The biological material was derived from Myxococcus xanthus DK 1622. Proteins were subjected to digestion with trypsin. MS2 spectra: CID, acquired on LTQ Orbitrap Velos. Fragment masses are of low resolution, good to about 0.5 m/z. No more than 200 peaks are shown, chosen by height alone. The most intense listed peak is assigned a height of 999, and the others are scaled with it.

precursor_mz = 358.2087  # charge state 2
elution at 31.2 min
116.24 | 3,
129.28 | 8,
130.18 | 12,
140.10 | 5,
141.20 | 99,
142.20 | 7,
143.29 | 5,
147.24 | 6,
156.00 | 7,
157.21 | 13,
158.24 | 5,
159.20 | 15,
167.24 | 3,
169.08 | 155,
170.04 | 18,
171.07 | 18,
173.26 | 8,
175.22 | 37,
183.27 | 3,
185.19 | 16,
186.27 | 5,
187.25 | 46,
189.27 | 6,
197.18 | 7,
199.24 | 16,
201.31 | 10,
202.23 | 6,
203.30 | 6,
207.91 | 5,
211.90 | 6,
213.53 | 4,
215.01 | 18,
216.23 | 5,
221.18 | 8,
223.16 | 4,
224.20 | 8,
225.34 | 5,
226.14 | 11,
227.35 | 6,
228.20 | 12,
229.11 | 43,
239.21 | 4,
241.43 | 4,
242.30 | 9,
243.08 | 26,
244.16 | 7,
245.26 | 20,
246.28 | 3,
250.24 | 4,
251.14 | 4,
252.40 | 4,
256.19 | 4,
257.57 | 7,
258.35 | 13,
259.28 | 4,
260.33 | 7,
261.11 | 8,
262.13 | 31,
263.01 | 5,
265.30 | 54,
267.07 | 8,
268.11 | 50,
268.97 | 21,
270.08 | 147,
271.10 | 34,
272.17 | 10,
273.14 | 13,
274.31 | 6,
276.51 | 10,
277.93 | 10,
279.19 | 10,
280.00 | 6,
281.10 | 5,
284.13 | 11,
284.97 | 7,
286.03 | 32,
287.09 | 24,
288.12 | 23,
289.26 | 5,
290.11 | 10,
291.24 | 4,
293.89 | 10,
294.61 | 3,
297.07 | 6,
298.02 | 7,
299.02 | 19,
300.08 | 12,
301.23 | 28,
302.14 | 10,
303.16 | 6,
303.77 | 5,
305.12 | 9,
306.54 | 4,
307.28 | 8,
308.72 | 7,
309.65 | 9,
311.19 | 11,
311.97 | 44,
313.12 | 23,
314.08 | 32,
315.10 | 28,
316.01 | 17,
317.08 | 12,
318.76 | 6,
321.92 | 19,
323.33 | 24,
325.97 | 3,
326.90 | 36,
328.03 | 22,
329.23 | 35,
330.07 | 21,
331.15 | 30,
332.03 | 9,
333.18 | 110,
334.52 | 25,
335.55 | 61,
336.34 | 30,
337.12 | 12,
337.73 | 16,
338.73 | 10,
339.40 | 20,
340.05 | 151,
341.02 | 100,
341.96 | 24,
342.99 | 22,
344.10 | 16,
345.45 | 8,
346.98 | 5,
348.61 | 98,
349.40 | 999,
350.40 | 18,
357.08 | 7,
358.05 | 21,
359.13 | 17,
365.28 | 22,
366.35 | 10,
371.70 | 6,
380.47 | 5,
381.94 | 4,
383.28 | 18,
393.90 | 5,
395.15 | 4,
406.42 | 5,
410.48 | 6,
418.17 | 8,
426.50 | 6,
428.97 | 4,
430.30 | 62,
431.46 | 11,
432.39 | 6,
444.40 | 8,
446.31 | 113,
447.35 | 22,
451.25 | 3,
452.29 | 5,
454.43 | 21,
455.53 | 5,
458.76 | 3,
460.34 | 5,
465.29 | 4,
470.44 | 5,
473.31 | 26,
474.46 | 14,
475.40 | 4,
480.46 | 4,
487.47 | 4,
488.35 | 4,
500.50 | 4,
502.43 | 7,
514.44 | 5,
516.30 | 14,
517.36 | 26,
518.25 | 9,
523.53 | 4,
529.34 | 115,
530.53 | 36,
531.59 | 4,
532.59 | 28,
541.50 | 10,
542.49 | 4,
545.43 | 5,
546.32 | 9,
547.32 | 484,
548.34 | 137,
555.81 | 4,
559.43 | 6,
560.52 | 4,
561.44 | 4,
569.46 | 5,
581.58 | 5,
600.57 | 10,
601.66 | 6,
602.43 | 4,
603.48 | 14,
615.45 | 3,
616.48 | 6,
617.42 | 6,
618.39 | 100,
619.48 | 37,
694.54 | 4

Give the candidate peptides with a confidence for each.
{"PATLASR": "almost certain, 99%"}

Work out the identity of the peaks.
141.20	a(2)
169.08	b(2)
175.22	y(1)
262.13	y(2)
270.08	b(3)
333.18	y(3)
349.40	p-H2O 2+
365.28	b(4)-H2O
446.31	y(4)
447.35	y(4) M+1
529.34	y(5)-H2O
530.53	y(5)-H2O M+1
547.32	y(5)
548.34	y(5) M+1
618.39	y(6)
619.48	y(6) M+1

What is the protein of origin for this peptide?
Putative lipoprotein MlpA (mlpA, P38371), residues 86 to 92 (not unique: other genes encoding it, 1).